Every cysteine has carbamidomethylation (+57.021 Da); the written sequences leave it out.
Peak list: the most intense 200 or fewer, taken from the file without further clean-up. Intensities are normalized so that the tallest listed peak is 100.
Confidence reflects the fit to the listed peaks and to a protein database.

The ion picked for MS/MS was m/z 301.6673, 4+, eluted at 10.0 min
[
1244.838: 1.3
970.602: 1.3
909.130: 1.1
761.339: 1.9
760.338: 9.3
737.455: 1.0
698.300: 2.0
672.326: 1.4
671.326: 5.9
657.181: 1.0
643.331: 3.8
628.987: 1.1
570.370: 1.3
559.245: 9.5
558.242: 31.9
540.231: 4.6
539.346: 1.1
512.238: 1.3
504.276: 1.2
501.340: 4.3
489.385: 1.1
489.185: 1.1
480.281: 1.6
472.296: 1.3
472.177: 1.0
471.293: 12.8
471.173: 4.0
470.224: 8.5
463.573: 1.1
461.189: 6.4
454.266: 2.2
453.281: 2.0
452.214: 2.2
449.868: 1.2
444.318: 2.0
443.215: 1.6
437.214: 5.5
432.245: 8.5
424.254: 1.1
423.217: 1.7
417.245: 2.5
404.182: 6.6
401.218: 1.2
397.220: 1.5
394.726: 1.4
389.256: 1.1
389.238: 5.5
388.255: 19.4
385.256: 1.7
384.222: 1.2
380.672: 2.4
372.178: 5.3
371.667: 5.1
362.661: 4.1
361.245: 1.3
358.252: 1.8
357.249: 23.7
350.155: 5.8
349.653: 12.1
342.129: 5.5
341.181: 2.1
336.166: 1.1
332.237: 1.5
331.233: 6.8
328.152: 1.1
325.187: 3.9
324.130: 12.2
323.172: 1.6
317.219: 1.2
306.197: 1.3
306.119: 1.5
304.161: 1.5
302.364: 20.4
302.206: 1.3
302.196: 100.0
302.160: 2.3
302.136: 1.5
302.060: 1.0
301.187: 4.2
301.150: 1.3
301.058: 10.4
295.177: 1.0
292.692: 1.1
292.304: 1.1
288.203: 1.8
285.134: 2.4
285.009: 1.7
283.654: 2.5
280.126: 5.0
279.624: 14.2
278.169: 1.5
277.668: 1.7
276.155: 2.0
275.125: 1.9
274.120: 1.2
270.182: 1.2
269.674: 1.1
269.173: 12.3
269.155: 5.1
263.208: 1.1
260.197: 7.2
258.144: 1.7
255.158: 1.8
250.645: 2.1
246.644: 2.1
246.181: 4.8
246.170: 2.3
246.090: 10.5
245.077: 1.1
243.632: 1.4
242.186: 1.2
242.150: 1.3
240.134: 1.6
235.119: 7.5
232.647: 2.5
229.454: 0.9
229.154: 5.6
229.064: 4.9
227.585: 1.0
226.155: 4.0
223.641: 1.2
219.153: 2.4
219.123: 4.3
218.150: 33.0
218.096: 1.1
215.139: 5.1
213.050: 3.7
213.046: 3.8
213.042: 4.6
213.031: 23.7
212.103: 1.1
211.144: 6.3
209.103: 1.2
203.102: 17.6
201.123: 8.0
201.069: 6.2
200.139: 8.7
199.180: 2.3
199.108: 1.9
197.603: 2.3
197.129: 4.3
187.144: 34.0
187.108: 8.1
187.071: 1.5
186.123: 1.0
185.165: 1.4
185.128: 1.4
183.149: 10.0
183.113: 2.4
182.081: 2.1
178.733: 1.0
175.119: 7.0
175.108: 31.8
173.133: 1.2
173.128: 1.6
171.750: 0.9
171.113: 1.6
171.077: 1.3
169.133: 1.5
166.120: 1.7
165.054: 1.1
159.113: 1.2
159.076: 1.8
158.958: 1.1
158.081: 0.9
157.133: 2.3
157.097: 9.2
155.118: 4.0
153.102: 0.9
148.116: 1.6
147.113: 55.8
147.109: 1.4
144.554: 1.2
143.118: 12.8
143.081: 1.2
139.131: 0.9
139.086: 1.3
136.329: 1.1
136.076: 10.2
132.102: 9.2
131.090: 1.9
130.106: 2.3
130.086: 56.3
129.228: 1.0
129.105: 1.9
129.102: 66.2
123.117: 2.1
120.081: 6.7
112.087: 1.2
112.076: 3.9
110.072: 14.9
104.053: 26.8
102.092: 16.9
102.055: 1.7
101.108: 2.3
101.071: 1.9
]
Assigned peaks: [(101.108, "imm. K"), (110.072, "imm. H"), (129.102, "y(1)-H2O"), (130.086, "y(1)-NH3"), (131.090, "y(1)-NH3 M+1"), (147.113, "y(1)"), (148.116, "y(1) M+1"), (166.120, "y(3)++"), (175.108, "a(2)"), (200.139, "y(2)-H2O"), (201.123, "y(2)-NH3"), (203.102, "b(2)"), (218.150, "y(2)"), (219.153, "y(2) M+1"), (324.130, "internal HAD"), (331.233, "y(3)"), (332.237, "y(3) M+1"), (336.166, "internal TPH"), (371.667, "b(7)-H2O++"), (372.178, "internal PHH"), (380.672, "b(7)++"), (384.222, "y(7)++"), (437.214, "b(4)"), (443.215, "internal PHHA"), (444.318, "y(4)"), (461.189, "internal HHAD"), (558.242, "internal PHHAD"), (559.245, "internal PHHAD M+1"), (671.326, "internal PHHADL"), (672.326, "internal PHHADL M+1"), (760.338, "b(7)"), (761.339, "b(7) M+1")]
First choice: TTPHHADLLAK (0.99)
Calculated mass: 1202.6408 Da
Explained intensity: 36%
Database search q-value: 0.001
Neutral mass: 1202.640 Da
Order taken from the database: P3-H4, H5-D7

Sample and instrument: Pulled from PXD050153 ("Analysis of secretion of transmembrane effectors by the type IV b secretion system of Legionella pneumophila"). Sample: Legionella pneumophila. Proteins were cut into peptides with trypsin. Fragmentation was carried out by HCD, with Q Exactive as the instrument.